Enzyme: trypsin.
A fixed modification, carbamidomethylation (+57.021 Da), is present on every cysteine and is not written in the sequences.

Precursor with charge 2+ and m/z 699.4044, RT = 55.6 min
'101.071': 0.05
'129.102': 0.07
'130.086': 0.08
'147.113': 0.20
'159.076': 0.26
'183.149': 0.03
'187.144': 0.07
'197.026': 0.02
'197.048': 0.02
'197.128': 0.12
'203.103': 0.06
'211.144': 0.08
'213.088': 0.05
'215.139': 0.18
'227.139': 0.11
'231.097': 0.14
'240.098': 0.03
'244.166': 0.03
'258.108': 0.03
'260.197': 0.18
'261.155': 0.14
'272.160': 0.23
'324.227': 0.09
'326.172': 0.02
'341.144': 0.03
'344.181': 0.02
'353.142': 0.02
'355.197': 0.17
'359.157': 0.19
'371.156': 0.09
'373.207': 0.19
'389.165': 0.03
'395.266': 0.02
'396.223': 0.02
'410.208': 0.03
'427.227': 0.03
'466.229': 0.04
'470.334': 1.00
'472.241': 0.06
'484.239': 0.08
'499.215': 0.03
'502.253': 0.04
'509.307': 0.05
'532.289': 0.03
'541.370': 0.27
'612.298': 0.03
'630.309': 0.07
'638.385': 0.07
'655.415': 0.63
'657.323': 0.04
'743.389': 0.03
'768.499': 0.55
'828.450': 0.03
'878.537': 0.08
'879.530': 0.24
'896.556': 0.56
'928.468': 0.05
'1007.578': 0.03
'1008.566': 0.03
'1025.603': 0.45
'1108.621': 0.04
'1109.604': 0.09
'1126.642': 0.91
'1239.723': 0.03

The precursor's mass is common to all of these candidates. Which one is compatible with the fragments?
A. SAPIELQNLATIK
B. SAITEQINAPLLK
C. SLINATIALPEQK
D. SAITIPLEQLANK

The peptide is SAITEQINAPLLK (B).

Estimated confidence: 0.99
Ions assigned:
101.071: imm Q
129.102: y_1-H2O
130.086: y_1-NH3
147.113: y_1
159.076: b_2
183.149: int(PL-CO)
187.144: int(IT-CO)
197.128: int(IT-H2O)
203.103: int(TE-CO)
211.144: int(PL)
213.088: int(TE-H2O)
215.139: int(IT)
231.097: int(TE)
240.098: int(EQ-H2O)
244.166: a_3
258.108: int(EQ)
260.197: y_2
272.160: b_3
324.227: int(PLL)
326.172: int(ITE-H2O)
341.144: int(TEQ-H2O)
344.181: int(ITE)
355.197: b_4-H2O
359.157: int(TEQ)
373.207: b_4
395.266: int(APLL)
396.223: int(INAP)
427.227: int(QINA)
470.334: y_4
472.241: int(ITEQ)
484.239: b_5-H2O
502.253: b_5
541.370: y_5
612.298: b_6-H2O
630.309: b_6
638.385: y_6-NH3
655.415: y_6
743.389: b_7
768.499: y_7
879.530: y_8-NH3
896.556: y_8
928.468: b_9
1007.578: y_9-H2O
1008.566: y_9-NH3
1025.603: y_9
1126.642: y_10
1239.723: y_11